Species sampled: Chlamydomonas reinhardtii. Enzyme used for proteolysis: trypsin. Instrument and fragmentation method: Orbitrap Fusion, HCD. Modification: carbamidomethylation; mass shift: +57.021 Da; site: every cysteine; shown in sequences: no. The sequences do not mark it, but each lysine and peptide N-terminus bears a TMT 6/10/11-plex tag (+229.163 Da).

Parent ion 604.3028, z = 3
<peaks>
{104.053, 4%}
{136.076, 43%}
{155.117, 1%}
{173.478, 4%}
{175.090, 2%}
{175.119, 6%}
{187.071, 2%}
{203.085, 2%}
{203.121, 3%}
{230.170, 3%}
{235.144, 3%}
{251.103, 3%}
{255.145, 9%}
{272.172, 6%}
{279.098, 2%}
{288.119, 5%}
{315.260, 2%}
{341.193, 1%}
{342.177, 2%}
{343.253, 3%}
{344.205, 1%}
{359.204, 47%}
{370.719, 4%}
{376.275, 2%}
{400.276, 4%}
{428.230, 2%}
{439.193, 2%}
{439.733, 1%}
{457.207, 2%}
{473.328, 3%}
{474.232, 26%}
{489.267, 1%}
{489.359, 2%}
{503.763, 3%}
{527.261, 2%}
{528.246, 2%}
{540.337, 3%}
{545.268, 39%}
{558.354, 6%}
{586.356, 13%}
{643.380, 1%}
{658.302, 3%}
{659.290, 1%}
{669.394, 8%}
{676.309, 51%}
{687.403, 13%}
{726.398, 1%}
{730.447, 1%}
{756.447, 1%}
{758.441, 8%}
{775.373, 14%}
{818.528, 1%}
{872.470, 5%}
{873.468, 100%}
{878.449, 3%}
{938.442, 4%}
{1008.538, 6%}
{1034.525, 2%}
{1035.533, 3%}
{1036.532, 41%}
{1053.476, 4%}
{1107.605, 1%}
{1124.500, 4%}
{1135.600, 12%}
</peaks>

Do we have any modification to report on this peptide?
Yes - deamidation on N11.

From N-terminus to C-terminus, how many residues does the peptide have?
Number of residues: 14.

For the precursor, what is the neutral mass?
1809.887 Da, calculated as (m/z − 1.00728) × 3.

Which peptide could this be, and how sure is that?
#1 LGWTADYVMAN(deam)SPR (99%)

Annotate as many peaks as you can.
175.119 y1
272.172 y2
359.204 y3
474.232 y4
545.268 y5
676.309 y6
775.373 y7
938.442 y8
1053.476 y9
1124.500 y10
343.253 b1
400.276 b2
586.356 b3
687.403 b4
758.441 b5
873.468 b6
1036.532 b7
1135.600 b8
255.145 y2-NH3
341.193 y3-H2O
342.177 y3-NH3
457.207 y4-NH3
527.261 y5-H2O
528.246 y5-NH3
658.302 y6-H2O
669.394 b4-H2O
315.260 a1
730.447 a5
1008.538 a7
1107.605 a8
175.090 internal MA-CO
187.071 internal AD
203.085 internal MA
251.103 internal DY-CO
279.098 internal DY
288.119 internal TAD
104.053 imm. M
136.076 imm. Y
230.170 whole tag

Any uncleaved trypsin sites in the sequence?
Missed cleavages: none.

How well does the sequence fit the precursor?
The theoretical m/z is 604.3047, which gives an error of -3.1 ppm.